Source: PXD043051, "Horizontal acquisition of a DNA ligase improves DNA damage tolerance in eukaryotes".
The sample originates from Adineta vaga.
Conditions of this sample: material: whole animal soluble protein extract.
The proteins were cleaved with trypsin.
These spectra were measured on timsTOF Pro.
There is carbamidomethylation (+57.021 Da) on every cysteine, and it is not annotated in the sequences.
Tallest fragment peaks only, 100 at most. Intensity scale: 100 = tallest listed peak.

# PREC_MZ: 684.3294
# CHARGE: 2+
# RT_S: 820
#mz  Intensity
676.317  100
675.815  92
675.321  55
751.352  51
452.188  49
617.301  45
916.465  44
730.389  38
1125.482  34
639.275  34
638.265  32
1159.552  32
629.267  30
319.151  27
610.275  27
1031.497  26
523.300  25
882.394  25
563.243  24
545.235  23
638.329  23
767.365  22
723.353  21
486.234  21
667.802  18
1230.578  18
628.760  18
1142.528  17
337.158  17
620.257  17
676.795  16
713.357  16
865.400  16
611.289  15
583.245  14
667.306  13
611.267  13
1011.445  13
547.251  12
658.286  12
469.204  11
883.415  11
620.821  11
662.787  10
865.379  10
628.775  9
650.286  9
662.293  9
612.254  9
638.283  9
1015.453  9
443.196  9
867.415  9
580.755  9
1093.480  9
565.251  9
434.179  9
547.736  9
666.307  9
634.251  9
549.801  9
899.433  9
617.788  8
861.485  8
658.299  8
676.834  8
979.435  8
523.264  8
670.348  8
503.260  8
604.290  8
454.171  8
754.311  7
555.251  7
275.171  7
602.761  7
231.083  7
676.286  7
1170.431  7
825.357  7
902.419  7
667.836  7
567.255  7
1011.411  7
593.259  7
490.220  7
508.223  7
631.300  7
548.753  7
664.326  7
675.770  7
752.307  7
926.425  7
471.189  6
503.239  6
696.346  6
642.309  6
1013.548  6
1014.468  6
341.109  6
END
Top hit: HAQDWLNNNQK [confident, 99%]
Chemical formula: C58H86N20O19; Precursor error: +4.7 ppm; Share of listed intensity explained: 53%; Bonds covered: 10 of 10; Observed mass: 1366.644 Da
Ion assignments:
ion	m/z
p-NH3^2 M+1	676.317
p-NH3^2	675.815
p-H2O^2	675.321
b6	751.352
b4	452.188
y5	617.301
y7	916.465
y6	730.389
b5	638.265
y9	1159.552
b3-H2O	319.151
a5	610.275
y8	1031.497
a6	723.353
y4-NH3	486.234
y10	1230.578
y9-NH3	1142.528
b3	337.158
b5-H2O	620.257
y6-NH3	713.357
b7	865.400
b10^2	611.267
b9^2	547.251
b9	1093.480
b4-H2O	434.179
y7-NH3	899.433
b8	979.435
y4	503.260
y2	275.171
b10-NH3^2	602.761
b8^2	490.220
y8-NH3	1014.468
Likely co-fragmented peptide: LMNEDEDGYRK, charge 2, m/z 685.31; its peaks: y4 523.300, y5 638.329, y6 767.365, y7 882.394, y9 1125.482